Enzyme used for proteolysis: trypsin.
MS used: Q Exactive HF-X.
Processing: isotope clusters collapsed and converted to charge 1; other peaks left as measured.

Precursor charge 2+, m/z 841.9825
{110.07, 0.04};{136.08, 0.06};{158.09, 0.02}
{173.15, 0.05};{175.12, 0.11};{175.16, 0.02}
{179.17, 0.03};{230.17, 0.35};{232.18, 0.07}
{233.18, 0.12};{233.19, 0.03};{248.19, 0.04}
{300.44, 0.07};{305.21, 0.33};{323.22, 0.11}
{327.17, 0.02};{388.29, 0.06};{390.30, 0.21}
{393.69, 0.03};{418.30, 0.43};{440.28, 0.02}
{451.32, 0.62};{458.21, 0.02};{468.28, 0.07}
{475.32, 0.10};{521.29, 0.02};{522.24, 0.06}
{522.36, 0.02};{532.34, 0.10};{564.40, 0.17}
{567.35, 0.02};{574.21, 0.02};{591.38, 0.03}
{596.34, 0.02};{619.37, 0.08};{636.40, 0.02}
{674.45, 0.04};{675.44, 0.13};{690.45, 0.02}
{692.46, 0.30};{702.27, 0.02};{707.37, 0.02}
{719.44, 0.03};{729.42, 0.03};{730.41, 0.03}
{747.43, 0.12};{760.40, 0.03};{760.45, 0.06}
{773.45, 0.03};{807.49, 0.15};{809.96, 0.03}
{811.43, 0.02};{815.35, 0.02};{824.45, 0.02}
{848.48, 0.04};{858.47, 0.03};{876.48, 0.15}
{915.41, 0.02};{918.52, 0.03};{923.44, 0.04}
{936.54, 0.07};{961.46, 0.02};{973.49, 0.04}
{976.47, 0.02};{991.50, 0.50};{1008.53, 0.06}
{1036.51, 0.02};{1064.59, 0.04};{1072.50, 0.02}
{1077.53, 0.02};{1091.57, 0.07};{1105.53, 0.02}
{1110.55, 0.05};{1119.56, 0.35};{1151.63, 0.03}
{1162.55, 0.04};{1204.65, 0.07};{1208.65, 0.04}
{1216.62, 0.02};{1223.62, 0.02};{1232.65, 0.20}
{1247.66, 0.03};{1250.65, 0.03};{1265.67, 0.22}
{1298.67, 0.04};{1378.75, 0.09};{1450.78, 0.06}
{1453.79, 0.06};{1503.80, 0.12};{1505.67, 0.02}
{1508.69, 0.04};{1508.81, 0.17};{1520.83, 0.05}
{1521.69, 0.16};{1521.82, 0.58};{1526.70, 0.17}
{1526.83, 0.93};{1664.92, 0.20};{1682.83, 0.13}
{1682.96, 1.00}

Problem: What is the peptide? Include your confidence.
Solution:
1. [+304.2071]-LGGSQEDQIK[+304.2071] - confident, 99%

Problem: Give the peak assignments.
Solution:
305.21 → cleaved tag
390.30 → a1
418.30 → b1
451.32 → y1
475.32 → b2
532.34 → b3
564.40 → y2
591.38 → a4
619.37 → b4
674.45 → y3-H2O
675.44 → y3-NH3
692.46 → y3
719.44 → a5
729.42 → b5-H2O
730.41 → b5-NH3
747.43 → b5
807.49 → y4
848.48 → a6
858.47 → b6-H2O
876.48 → b6
918.52 → y5-H2O
936.54 → y5
973.49 → b7-H2O
991.50 → b7
1064.59 → y6
1091.57 → a8
1119.56 → b8
1151.63 → y7
1204.65 → a9
1208.65 → y8
1232.65 → b9
1247.66 → y9-H2O
1265.67 → y9
1682.96 → parent

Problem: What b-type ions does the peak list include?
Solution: b1, b2, b3, b4, b5, b6, b7, b8 and b9.